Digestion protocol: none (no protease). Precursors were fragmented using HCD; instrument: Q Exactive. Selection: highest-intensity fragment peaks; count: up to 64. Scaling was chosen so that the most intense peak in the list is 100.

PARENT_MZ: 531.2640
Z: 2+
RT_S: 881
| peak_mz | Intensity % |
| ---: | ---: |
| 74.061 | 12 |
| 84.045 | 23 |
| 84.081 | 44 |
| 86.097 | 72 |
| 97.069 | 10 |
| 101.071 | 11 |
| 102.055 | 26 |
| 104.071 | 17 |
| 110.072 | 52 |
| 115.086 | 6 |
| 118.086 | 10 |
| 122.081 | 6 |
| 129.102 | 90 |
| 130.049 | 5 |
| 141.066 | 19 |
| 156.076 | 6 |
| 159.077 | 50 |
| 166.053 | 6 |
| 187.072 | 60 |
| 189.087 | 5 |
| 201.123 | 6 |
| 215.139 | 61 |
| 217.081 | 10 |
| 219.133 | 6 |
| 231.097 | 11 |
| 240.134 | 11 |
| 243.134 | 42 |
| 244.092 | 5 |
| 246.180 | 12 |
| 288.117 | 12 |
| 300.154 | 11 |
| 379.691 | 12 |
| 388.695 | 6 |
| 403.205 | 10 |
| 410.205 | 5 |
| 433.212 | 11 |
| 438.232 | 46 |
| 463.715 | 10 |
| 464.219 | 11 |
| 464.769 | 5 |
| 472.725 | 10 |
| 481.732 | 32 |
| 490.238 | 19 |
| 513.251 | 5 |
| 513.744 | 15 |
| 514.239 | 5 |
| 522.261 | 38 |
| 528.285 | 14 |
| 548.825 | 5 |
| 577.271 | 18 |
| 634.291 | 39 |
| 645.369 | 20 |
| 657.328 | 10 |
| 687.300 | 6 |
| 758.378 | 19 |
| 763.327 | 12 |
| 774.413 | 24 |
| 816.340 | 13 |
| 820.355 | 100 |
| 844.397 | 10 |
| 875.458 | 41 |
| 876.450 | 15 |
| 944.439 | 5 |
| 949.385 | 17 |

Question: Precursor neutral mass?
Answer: By the relation M = (m/z − 1.00728) × 2, M is 1060.513 Da.

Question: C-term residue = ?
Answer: V, that is, valine.

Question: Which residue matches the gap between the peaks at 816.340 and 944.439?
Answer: The gap equals 128.099 and corresponds to lysine (K), which has a residue mass of 128.095.

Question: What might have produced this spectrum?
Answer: GETENREKV
Reliability: 99%
Alternatives: none in contention

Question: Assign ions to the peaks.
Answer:
- immonium T, 74.061
- immonium E-H2O, 84.045
- immonium K-NH3, 84.081
- immonium E, 102.055
- y1, 118.086
- a2, 159.077
- b2, 187.072
- y2, 246.180
- b3, 288.117
- y7++, 438.232
- b8-H2O++, 463.715
- b8-NH3++, 464.219
- b8++, 472.725
- prec-H2O++, 522.261
- NREK internal, 528.285
- y5, 645.369
- b6, 687.300
- y6, 774.413
- b7, 816.340
- y7, 875.458
- b8, 944.439

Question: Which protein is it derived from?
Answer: Centrosomal protein of 55 kDa (CEP55, Q53EZ4), residues 414 to 422.

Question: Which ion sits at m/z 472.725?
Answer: The peak at m/z 472.725 is b8++: the first 8 residues (GETENREK), charge 2+.